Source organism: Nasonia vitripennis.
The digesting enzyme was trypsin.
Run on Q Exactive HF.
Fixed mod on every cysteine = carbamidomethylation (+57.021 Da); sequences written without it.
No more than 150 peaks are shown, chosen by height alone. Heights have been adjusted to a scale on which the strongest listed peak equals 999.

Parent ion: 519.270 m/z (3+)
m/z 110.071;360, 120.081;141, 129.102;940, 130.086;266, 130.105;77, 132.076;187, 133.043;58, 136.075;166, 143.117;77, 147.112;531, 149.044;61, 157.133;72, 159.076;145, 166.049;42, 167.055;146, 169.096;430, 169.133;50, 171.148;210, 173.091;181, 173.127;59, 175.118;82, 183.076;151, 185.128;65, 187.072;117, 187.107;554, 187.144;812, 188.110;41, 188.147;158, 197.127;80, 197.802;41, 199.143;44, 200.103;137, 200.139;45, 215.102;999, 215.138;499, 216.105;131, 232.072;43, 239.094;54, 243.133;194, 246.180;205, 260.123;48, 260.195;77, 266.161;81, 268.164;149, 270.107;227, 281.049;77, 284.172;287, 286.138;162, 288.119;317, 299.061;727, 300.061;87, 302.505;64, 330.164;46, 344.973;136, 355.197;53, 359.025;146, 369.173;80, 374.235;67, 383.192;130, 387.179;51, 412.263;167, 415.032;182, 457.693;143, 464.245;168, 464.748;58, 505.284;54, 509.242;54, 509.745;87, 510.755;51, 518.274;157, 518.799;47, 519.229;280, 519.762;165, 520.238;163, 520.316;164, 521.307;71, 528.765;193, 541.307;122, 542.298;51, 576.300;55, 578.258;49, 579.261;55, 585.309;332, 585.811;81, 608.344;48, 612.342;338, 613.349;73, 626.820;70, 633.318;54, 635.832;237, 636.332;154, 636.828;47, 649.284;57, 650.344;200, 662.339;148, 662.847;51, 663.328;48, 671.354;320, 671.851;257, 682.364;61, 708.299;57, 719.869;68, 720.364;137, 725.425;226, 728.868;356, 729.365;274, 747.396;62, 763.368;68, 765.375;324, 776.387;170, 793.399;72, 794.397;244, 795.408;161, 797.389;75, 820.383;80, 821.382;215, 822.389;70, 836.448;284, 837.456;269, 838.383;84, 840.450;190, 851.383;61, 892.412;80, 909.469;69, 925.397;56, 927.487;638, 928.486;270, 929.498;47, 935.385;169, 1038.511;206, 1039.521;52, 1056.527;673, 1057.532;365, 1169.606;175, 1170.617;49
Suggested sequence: VDATIESDLAEKHK [99%]
PTMs: none; Monoisotopic mass: 1554.7890 Da; Explained intensity: 60%; Backbone bonds with an ion: 13 of 13; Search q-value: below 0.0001; Measured neutral mass: 1554.788 Da; Order taken from the database: none
Identified fragments:
110.071,Imm-H
129.102,y1-H2O
130.086,y1-NH3
130.105,y1-H2O 13C
147.112,y1
157.133,internal-LA-CO
159.076,internal-DA-CO
173.091,internal-AT
185.128,internal-LA
187.072,internal-DA
187.107,a2
187.144,internal-TI-CO
188.110,a2 13C
188.147,internal-TI-CO 13C
197.127,internal-TI-H2O
215.102,b2
215.138,internal-TI
216.105,b2 13C
243.133,internal-IE
266.161,y2-H2O
270.107,internal-DAT-H2O
284.172,y2
286.138,b3
288.119,internal-DAT
330.164,internal-IES
369.173,b4-H2O
387.179,b4
412.263,y3
464.245,y8^2
464.748,y8^2 13C
528.765,y9^2
541.307,y4
576.300,y10-H2O^2
585.309,y10^2
585.811,y10^2 13C
612.342,y5
613.349,y5 13C
626.820,y11-H2O^2
635.832,y11^2
636.332,y11^2 13C
636.828,y11^2 13C2
662.339,y12-H2O^2
671.354,y12^2
671.851,y12^2 13C
719.869,y13-H2O^2
725.425,y6
728.868,y13^2
729.365,y13^2 13C
840.450,y7
909.469,y8-H2O
927.487,y8
928.486,y8 13C
1038.511,y9-H2O
1039.521,y9-H2O 13C
1056.527,y9
1057.532,y9 13C
1169.606,y10
1170.617,y10 13C